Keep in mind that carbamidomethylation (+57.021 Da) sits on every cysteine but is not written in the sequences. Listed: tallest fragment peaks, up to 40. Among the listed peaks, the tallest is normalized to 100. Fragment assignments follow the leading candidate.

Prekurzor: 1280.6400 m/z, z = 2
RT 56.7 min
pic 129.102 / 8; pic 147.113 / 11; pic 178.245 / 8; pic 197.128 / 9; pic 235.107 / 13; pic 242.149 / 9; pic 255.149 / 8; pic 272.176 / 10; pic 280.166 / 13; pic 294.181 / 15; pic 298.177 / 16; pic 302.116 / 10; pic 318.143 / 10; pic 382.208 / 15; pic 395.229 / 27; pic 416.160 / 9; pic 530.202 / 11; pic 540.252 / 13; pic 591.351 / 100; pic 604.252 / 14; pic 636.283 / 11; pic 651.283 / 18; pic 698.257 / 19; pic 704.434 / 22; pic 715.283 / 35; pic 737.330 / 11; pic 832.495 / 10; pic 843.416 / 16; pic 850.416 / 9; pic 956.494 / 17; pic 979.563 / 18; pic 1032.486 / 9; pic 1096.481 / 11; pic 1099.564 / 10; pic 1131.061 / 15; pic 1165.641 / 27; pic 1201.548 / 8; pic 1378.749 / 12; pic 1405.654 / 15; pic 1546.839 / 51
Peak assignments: y1 = 147.113, y2 = 294.181, y3 = 395.229, y5 = 591.351, y6 = 704.434, y7 = 832.495, y8 = 979.563, y9 = 1165.641, y11 = 1378.749, y13 = 1546.839, y20^2 = 1131.061, y1-H2O = 129.102, a2 = 272.176, internal-PV = 197.128, internal-QL = 242.149, internal-PVT-H2O = 280.166, internal-PVT = 298.177, internal-PGM[Oxidation] = 302.116, internal-PANV = 382.208, internal-PGM[Oxidation]N = 416.160, internal-PGM[Oxidation]NN = 530.202
ID: WIPGM[Oxidation]NNGQPANVWFQLPVTFK
Confidence: 99%
Alternative assignments: none close
Modified residues: oxidation on M5; Bonds covered: 11 of 21; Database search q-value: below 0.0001; Measured neutral mass: 2559.265 Da; Order not fixed by the main ion series: W1-I2, P3-Q9, P10-A11, N12-V13, P18-V19
Probable co-eluting peptide: AYTIGSEGVYIGYSFTLTSASDEK/2 at m/z 1280.11, with b2 = 235.107, y6 = 636.283, y7 = 737.330, y8 = 850.416, y13 = 1405.654

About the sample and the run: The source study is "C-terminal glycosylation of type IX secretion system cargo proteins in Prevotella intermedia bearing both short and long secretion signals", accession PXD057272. Taxon: Prevotella intermedia ATCC 25611 = DSM 20706. Experimental condition: strain: ATCC 25611; medium: brain-heart infusion and tryptic soy broth with hemin, vitamin K and cysteine; time: 24 h growth. Proteins were digested with trypsin. Which instrument? Orbitrap Fusion Lumos.